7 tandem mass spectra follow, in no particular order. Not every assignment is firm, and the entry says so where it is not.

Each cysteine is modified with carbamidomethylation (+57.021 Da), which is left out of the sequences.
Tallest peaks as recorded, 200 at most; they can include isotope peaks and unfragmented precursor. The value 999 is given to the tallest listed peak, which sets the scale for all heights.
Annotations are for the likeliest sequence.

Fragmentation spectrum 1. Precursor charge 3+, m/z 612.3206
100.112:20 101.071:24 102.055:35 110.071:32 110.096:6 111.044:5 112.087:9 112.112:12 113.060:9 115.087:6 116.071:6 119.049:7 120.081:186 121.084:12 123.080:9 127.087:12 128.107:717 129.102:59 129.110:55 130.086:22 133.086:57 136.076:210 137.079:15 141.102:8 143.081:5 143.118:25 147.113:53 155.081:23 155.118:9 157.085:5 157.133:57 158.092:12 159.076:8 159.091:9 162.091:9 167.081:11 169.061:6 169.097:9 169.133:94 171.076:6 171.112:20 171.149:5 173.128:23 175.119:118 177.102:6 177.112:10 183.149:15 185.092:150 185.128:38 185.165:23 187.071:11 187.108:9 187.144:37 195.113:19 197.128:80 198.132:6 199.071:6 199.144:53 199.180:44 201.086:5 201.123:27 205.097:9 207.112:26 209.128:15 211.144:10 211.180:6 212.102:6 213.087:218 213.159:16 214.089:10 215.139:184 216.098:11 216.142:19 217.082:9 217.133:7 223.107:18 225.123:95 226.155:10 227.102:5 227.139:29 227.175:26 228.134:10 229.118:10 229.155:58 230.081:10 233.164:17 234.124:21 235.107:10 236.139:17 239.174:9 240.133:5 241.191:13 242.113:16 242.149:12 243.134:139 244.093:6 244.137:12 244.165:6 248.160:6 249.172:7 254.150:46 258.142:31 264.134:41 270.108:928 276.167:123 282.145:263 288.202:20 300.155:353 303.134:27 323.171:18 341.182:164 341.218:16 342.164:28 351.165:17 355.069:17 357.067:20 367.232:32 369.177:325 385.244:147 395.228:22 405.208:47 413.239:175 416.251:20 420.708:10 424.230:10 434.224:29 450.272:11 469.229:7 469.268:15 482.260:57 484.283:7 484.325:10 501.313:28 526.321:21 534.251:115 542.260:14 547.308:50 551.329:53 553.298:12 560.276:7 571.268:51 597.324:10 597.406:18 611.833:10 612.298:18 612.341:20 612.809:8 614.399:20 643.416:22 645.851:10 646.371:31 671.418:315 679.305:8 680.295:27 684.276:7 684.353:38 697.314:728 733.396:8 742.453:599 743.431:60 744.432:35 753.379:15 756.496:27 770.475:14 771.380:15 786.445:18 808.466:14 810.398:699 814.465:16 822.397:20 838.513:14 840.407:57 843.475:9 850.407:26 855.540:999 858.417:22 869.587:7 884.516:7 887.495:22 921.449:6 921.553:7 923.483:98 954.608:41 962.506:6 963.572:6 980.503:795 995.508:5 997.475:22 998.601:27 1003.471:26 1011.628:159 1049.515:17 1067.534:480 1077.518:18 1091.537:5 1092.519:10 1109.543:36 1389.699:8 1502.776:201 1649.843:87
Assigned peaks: y(1) +K (147.11) | y(4) +SAE (434.22) | y(5) +I (547.31) | y(6) +V (646.37) | y(7) +P (743.43) | y(8) +A (814.47) | b(3) +(+26)-IHF (424.23) | b(4) +M(ox) (571.27) | b(5) +L (684.35) | b(6) +S (771.38) | b(7) +S (858.42) | b(9) +YA (1092.52) | y(1)-H2O (129.10) | y(1)-NH3 (130.09) | y(2)-H2O (258.14) | b(6)-H2O (753.38) | b(7)-H2O (840.41) | b(7)-H2O 2+ (420.71) | b(8)-H2O (1003.47) | a(1) (112.11) | a(2) (249.17) | Imm-E (102.06) | Imm-H (110.07) | Imm-F (120.08) | Imm-Y (136.08) | Imm-F 13C (121.08) | Imm-Y 13C (137.08) | y(7) 13C (744.43)
Candidate peptides:
1. (+26)-IHFM(ox)LSSYAPVISAEK, 0.35
Precursor neutral mass: 1833.940 Da

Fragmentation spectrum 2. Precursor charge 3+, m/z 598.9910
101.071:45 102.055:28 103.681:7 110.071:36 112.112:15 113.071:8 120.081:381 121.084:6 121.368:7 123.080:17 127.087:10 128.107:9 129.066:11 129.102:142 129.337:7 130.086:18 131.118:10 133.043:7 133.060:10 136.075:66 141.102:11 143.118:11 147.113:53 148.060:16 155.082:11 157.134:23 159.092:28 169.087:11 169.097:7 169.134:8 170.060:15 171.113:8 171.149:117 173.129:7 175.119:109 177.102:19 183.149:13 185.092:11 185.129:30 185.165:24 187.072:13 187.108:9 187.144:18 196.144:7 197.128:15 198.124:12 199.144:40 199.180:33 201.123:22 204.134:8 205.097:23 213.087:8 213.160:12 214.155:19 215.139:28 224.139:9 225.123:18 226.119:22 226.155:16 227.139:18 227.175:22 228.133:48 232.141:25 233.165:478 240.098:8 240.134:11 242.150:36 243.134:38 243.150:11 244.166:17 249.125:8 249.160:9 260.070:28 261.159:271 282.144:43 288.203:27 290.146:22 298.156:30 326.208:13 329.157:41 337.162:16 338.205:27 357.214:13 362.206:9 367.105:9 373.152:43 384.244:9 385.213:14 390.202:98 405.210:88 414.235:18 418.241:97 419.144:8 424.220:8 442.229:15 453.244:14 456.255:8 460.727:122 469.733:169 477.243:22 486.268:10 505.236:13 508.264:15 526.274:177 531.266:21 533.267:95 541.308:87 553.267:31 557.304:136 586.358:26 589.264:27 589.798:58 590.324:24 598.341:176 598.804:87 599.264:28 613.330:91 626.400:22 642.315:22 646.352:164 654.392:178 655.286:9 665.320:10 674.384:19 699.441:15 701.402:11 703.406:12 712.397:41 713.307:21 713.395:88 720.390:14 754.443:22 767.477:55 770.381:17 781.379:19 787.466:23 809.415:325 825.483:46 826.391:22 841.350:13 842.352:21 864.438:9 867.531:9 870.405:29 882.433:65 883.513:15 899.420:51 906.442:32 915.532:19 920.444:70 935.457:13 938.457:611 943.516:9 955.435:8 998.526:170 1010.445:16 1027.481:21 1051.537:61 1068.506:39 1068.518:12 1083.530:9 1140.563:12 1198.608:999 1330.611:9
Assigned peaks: y(1) +K (147.11) | y(4) +AHT (456.26) | y(6) +DA (642.32) | y(7) +Q (770.38) | y(8) +E (899.42) | y(9) +Q (1027.48) | y(10) +L (1140.56) | b(5) (541.31) | b(6) +I (654.39) | b(7) +L (767.48) | b(7) 2+ (384.24) | y(1)-H2O (129.10) | y(1)-NH3 (130.09) | y(9)-NH3 (1010.45) | y(9)-H2O 2+ (505.24) | b(2)-NH3 2+ (127.09) | b(4)-NH3 (453.24) | a(6) (626.40) | Imm-Q (101.07) | Imm-E (102.06) | Imm-H (110.07)
Candidate peptides:
1. RLAEAILQEQDAAHTK at M+1, 0.85
Precursor neutral mass: 1793.951 Da (M+1 peak)
Order not shown by the fragments: R1-A5, D11-A12, A13-T15

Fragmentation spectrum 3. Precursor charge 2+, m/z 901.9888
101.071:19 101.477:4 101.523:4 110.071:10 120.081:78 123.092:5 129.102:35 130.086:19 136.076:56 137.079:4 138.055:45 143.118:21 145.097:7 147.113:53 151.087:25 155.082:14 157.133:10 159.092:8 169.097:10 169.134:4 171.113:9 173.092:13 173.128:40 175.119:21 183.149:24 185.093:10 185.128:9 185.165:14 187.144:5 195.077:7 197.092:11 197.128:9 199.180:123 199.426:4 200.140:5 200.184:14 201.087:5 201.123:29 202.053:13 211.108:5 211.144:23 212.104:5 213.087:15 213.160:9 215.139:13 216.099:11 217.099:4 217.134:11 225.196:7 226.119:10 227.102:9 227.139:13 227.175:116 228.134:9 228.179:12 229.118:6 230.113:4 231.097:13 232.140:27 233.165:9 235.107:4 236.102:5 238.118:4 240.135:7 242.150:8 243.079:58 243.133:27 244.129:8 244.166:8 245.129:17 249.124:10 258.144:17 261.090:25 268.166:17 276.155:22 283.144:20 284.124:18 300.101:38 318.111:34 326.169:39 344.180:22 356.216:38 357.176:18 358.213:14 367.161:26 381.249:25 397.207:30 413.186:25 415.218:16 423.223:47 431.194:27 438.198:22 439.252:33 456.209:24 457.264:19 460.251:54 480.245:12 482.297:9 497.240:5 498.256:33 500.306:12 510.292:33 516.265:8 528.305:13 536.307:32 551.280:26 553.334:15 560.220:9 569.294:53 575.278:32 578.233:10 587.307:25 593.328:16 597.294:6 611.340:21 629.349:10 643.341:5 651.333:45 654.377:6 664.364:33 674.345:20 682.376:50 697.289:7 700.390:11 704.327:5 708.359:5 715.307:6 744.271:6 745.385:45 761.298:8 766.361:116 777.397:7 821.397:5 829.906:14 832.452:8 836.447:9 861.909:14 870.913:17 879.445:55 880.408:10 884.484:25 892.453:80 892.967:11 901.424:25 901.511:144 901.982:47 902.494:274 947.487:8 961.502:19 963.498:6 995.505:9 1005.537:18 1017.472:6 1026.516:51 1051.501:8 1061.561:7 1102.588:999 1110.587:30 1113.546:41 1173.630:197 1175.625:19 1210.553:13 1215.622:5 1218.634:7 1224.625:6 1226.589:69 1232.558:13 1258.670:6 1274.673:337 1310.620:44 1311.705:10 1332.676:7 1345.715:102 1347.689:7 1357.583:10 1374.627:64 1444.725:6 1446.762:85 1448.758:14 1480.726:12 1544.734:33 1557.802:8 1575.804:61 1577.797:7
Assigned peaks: y(1) +R (175.12) | y(2) +G (232.14) | y(4) +VE (460.25) | y(5) +D (575.28) | y(6) +V (674.35) | y(7) +A (745.39) | y(8) +F (892.45) | y(9) +I (1005.54) | y(10) +P (1102.59) | y(11) +A (1173.63) | y(12) +T (1274.67) | y(13) +A (1345.72) | y(14) +T (1446.76) | y(15) +E (1575.80) | b(2) +LI (227.18) | b(3) +E (356.22) | b(4) +T (457.26) | b(5) +A (528.31) | b(6) +T (629.35) | b(7) +A (700.39) | y(15)-H2O (1557.80) | b(4)-H2O (439.25) | b(5)-H2O (510.29) | b(6)-H2O (611.34) | b(7)-H2O (682.38) | a(2) (199.18) | a(5) (500.31) | prec-NH3 2+ (892.97) | internal AV-CO (143.12) | internal TA-CO (145.10) | internal TA-H2O (155.08) | internal AP (169.10) | internal AV (171.11) | internal TA (173.09) | internal PI-CO (183.15) | internal VE-CO (201.12) | internal VE-H2O (211.11) | internal PI (211.14) | internal ET-H2O (213.09) | internal IE-CO (215.14) | internal ATA-H2O (226.12) | internal VE (229.12) | internal ET (231.10) | internal IE (243.13) | internal ATA (244.13) | internal IET-H2O (326.17) | internal IET (344.18) | internal PIF (358.21) | internal IETA (415.22) | internal PIFAVD (643.34) | Imm-F (120.08) | a(2) 13C (200.18) | b(2) 13C (228.18)
Candidate peptides:
1. LIETATAPIFAVDVEGR at M+1, 0.99
Precursor neutral mass: 1801.963 Da (M+1 peak)
Order not shown by the fragments: V14-E15

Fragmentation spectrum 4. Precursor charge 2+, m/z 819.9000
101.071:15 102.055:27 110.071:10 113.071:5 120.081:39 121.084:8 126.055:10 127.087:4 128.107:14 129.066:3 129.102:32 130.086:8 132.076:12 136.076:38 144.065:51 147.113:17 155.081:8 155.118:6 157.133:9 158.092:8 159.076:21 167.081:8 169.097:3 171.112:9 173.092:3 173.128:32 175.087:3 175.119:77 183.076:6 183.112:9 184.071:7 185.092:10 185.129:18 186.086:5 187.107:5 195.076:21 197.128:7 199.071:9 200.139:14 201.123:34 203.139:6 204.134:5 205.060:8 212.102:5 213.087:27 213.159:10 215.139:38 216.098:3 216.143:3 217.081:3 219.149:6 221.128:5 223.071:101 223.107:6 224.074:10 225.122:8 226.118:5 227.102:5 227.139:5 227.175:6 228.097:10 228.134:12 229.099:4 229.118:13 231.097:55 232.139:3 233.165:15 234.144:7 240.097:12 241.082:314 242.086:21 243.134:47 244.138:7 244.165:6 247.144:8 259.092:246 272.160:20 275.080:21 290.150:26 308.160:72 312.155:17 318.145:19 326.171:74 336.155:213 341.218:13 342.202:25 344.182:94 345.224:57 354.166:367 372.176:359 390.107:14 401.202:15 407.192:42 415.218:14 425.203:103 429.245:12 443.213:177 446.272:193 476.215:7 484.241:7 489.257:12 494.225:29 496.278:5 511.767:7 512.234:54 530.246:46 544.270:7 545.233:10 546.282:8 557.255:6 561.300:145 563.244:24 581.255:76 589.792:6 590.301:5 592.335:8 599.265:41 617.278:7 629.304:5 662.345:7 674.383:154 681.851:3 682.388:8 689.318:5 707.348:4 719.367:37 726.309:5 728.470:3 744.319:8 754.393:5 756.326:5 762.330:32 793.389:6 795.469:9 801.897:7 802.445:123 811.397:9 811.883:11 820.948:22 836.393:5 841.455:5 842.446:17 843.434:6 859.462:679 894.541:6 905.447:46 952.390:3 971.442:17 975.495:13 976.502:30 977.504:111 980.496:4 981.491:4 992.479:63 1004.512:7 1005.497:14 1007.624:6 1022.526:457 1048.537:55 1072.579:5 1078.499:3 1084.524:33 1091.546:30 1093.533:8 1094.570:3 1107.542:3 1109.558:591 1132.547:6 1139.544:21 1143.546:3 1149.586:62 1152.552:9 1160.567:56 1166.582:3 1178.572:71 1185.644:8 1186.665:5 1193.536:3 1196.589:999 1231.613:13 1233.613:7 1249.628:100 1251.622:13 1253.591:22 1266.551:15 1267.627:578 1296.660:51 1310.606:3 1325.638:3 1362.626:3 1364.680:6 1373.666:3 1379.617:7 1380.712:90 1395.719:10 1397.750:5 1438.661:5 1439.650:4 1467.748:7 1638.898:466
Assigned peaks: y(1) +R (175.12) | y(3) +GL (345.22) | y(4) +T (446.27) | y(5) +D (561.30) | y(6) +L (674.38) | y(7) +Q (802.45) | y(8) +G (859.46) | y(9) +Y (1022.53) | y(9) 2+ (511.77) | y(10) +S (1109.56) | y(11) +S (1196.59) | y(12) +A (1267.63) | y(13) +L (1380.71) | y(14) +S (1467.75) | b(2) +(ac)-ES (259.09) | b(3) +L (372.18) | b(4) +A (443.21) | b(5) +S (530.25) | b(6) +S (617.28) | b(10) (1078.50) | b(11) +D (1193.54) | y(1)-NH3 (158.09) | y(4)-NH3 (429.25) | y(5)-NH3 (544.27) | y(8)-H2O (841.46) | y(9)-H2O (1004.51) | y(9)-NH3 (1005.50) | y(10)-H2O (1091.55) | y(10)-H2O 2+ (546.28) | y(11)-H2O (1178.57) | y(11)-H2O 2+ (589.79) | y(12)-H2O (1249.63) | y(13)-H2O 2+ (681.85) | b(2)-H2O (241.08) | b(3)-H2O (354.17) | b(4)-H2O (425.20) | b(5)-H2O (512.23) | b(6)-H2O (599.27) | b(7)-H2O (762.33) | a(1) (144.07) | a(2) (231.10) | a(3) (344.18) | a(4) (415.22) | internal LA-CO (157.13) | internal AS (159.08) | internal GL (171.11) | internal SL-CO (173.13) | internal SL-H2O (183.11) | internal LA (185.13) | internal GQ (186.09) | internal DT-H2O (199.07) | internal SL (201.12) | internal DT (217.08) | internal LD (229.12) | internal SLA (272.16) | Imm-Q (101.07) | Imm-E (102.06) | Imm-Y (136.08) | b(2)-H2O 13C (242.09)
Candidate peptides:
1. (ac)-ESLASSYGQLDTGLR, 0.80
Precursor neutral mass: 1637.785 Da

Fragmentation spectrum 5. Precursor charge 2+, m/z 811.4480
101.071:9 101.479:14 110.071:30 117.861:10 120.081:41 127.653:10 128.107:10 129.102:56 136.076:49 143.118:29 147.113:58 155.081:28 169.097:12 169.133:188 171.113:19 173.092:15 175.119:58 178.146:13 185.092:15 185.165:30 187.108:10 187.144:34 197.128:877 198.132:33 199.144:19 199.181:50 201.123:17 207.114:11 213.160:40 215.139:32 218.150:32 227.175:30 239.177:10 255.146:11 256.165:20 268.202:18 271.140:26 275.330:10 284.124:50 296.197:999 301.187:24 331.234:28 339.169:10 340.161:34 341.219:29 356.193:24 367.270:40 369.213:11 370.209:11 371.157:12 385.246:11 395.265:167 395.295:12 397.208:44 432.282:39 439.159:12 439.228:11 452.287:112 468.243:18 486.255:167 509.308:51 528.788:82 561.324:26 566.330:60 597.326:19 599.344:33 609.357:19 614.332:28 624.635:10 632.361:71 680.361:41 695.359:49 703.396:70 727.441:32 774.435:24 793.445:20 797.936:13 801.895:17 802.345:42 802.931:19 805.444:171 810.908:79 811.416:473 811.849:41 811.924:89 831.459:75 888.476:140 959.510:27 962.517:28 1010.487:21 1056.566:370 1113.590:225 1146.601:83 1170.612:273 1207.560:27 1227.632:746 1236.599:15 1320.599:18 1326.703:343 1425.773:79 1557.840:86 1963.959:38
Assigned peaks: y(1) +K (147.11) | y(2) +A (218.15) | y(3) +L (331.23) | y(4) +T (432.28) | y(5) +E (561.32) | y(6) +A (632.36) | y(7) +A (703.40) | y(8) +A (774.44) | y(9) +G (831.46) | y(10) +G (888.48) | y(11) +A (959.51) | y(12) +P (1056.57) | y(12) 2+ (528.79) | y(13) +G (1113.59) | y(14) +G (1170.61) | y(15) +G (1227.63) | y(16) +V (1326.70) | y(17) +V (1425.77) | b(2) +(+26)-VA (197.13) | b(3) +V (296.20) | b(4) +V (395.27) | b(5) +G (452.29) | b(6) +G (509.31) | b(7) +G (566.33) | y(1)-H2O (129.10) | y(2)-NH3 (201.12) | a(2) (169.13) | a(3) (268.20) | a(4) (367.27) | prec-NH3 2+ (802.93) | internal AV-CO (143.12) | internal GP (155.08) | internal PA (169.10) | internal AV (171.11) | internal TL-CO (187.14) | internal VV (199.14) | internal TL (215.14) | internal VVG (256.17) | internal VGGG (271.14) | b(2) 13C (198.13)
Candidate peptides:
1. (+26)-VAVVGGGPAGGAAAETLAK, 0.90
Precursor neutral mass: 1620.881 Da
Order not shown by the fragments: V1-A2

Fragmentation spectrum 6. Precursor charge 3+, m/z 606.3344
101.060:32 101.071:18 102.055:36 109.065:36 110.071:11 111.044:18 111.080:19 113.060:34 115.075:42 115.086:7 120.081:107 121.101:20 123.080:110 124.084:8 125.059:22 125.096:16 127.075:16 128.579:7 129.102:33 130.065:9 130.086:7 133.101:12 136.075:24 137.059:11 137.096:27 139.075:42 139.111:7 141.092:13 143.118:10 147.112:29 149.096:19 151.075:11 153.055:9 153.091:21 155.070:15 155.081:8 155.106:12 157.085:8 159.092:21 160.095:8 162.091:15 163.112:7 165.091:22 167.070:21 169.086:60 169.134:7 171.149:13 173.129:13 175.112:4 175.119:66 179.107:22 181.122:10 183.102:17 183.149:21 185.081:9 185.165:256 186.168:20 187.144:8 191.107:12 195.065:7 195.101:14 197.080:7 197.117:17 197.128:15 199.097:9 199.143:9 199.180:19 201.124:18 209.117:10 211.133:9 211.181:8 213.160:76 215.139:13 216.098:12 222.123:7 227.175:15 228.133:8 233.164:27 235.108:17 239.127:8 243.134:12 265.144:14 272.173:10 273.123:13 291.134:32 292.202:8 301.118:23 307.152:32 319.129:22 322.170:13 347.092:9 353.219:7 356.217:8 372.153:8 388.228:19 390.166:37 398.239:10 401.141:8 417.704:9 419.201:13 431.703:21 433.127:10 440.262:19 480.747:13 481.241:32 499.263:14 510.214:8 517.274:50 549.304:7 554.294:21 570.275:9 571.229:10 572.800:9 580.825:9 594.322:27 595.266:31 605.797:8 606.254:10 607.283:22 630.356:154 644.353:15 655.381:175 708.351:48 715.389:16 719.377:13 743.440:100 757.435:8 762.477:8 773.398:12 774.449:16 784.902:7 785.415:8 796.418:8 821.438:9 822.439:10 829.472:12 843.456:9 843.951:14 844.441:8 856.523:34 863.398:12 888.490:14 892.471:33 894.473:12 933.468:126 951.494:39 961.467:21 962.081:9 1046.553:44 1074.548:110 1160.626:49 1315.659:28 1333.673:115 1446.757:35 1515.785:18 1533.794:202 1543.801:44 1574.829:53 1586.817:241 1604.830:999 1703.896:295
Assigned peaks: y(1) +R (175.12) | y(3) +NV (388.23) | y(4) +E (517.27) | y(5) +L (630.36) | y(6) +L (743.44) | y(7) +L (856.52) | y(12) (1333.67) | y(13) +L (1446.76) | y(14) +S (1533.79) | y(15) +A (1604.83) | y(16) +V (1703.90) | b(2) +LV (213.16) | b(10) (961.47) | b(11) +L (1074.55) | b(15) (1543.80) | y(4)-H2O (499.26) | y(12)-H2O (1315.66) | y(13)-NH3 2+ (715.39) | y(14)-H2O (1515.79) | y(15)-H2O (1586.82) | y(16)-H2O 2+ (843.46) | y(16)-NH3 2+ (843.95) | b(4)-H2O (353.22) | a(2) (185.17) | a(10) (933.47) | a(11) (1046.55) | internal SL-CO (173.13) | internal LL-CO (199.18) | internal SL (201.12) | internal LE-CO (215.14) | internal LL (227.18) | internal LE (243.13) | internal LLE (356.22) | Imm-E (102.06) | a(2) 13C (186.17)
Candidate peptides:
1. LVASLPEGGVLLLENVR with a potassium ion in place of a proton (+37.956 Da) (unlocalised), 0.90
Precursor neutral mass: 1815.981 Da

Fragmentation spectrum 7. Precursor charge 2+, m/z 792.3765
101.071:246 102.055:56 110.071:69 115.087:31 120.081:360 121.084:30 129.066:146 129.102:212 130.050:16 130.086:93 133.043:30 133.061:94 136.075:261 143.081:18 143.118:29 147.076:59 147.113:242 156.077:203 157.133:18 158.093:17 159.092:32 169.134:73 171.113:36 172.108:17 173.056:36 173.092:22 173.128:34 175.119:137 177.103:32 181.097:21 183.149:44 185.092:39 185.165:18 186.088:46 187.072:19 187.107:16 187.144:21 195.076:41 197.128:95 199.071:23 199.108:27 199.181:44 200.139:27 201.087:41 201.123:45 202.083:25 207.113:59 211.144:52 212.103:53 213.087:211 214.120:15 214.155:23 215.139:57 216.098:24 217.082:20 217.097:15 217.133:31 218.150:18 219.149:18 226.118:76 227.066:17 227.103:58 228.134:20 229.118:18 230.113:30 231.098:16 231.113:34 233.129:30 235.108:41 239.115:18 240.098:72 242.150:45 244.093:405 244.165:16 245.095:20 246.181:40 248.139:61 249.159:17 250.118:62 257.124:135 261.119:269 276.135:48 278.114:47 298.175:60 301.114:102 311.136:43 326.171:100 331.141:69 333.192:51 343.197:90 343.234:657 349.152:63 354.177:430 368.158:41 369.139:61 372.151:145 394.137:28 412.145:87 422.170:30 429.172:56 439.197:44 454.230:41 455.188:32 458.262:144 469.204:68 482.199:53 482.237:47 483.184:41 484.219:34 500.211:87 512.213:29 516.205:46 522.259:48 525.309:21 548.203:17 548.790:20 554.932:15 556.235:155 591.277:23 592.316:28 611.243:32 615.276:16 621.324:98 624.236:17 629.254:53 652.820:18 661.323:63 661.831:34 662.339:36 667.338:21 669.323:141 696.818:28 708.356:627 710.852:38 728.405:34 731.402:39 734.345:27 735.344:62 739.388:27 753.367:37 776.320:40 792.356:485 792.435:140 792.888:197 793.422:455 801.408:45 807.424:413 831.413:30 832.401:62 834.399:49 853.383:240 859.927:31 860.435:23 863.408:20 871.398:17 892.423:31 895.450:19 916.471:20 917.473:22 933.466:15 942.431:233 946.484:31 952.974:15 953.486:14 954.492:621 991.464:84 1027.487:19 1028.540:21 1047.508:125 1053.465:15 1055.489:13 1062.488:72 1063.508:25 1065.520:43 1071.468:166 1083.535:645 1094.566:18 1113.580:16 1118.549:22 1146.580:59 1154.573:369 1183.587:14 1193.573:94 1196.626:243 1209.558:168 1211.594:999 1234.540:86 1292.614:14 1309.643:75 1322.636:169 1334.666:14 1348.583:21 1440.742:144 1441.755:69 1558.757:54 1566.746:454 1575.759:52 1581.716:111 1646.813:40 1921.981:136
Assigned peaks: y(1) +K (147.11) | y(2) +V (246.18) | y(3) +P (343.23) | y(4) +D (458.26) | y(5) +Y (621.32) | y(6) +S (708.36) | y(7) +V (807.42) | y(8) +F (954.49) | y(9) +E (1083.54) | y(10) +A (1154.57) | y(11) +G (1211.59) | b(2) +AG (129.07) | b(3) +D (244.09) | b(4) +Q (372.15) | b(5) +G (429.17) | b(6) +A (500.21) | b(7) +E (629.25) | b(8) +F (776.32) | y(1)-H2O (129.10) | y(1)-NH3 (130.09) | y(9)-H2O (1065.52) | y(11)-H2O (1193.57) | y(12)-NH3 (1322.64) | y(12)-H2O 2+ (661.32) | b(5)-NH3 (412.15) | b(6)-H2O (482.20) | b(6)-NH3 (483.18) | b(7)-H2O (611.24) | a(2) (101.07) | a(3) (216.10) | internal QG-CO (158.09) | internal PV-CO (169.13) | internal GD (173.06) | internal AE-CO (173.09) | internal DP-CO (185.09) | internal QG (186.09) | internal VS (187.11) | internal PV (197.13) | internal AE (201.09) | internal DP (213.09) | internal QGA (257.12) | internal GDQ (301.11) | Imm-E (102.06) | Imm-F (120.08) | Imm-Y (136.08) | Imm-F 13C (121.08) | b(3) 13C (245.10)
Candidate peptides:
1. AGDQGAEFVSYDPVK at M+1, 0.99
Precursor neutral mass: 1582.738 Da (M+1 peak)
Order not shown by the fragments: A1-G2

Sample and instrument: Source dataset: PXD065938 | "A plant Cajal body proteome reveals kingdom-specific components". Sample source (organism): Nicotiana benthamiana. The protease used was trypsin. Fragments with a clear isotope pattern were recalculated as singly charged ions.